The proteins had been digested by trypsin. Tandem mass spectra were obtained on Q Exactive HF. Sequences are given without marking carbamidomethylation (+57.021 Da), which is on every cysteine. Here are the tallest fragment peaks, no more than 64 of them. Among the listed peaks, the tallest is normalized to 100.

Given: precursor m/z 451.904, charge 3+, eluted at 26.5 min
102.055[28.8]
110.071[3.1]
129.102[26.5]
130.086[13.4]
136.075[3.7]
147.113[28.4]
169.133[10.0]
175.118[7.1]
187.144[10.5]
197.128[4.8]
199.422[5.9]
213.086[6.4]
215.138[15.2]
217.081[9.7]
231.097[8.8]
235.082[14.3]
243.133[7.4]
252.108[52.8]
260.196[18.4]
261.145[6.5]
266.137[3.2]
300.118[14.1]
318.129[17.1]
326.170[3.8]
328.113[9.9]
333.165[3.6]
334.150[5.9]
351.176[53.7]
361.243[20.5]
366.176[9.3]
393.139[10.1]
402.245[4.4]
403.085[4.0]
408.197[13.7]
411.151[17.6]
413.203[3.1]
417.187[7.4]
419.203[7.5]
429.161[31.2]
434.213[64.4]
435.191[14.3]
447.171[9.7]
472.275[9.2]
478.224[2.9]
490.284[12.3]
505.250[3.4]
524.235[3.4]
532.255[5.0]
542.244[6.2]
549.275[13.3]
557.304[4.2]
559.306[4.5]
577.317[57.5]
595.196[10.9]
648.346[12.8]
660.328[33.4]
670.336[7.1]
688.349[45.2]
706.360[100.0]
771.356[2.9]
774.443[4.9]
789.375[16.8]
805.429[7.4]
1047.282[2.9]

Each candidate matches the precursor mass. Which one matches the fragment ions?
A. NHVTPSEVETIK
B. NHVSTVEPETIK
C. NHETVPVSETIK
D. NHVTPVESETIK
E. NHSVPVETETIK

Choice D (NHVTPVESETIK). Matched b and y ions: 8 for A, 6 for B, 6 for C, 11 for D and 5 for E.

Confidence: 99%
Interpreted peaks: 102.055 = immonium E, 110.071 = immonium H, 129.102 = y1-H2O, 130.086 = y1-NH3, 147.113 = y1, 169.133 = int. PV-CO, 187.144 = int. TI-CO, 197.128 = int. PV, 213.086 = int. ET-H2O, 215.138 = int. TI, 217.081 = int. ES, 231.097 = int. ET, 235.082 = b2-NH3, 252.108 = b2, 260.196 = y2, 266.137 = b5-H2O++, 300.118 = int. SET-H2O, 318.129 = int. SET, 326.170 = int. PVE, 333.165 = b3-H2O, 334.150 = b3-NH3, 351.176 = b3, 361.243 = y3, 413.203 = int. PVES, 434.213 = b4-H2O, 447.171 = int. ESET, 472.275 = y4-H2O, 490.284 = y4, 532.255 = b5-NH3, 542.244 = int. PVESE, 549.275 = b5, 559.306 = y5-H2O, 577.317 = y5, 648.346 = b6, 688.349 = y6-H2O, 706.360 = y6, 805.429 = y7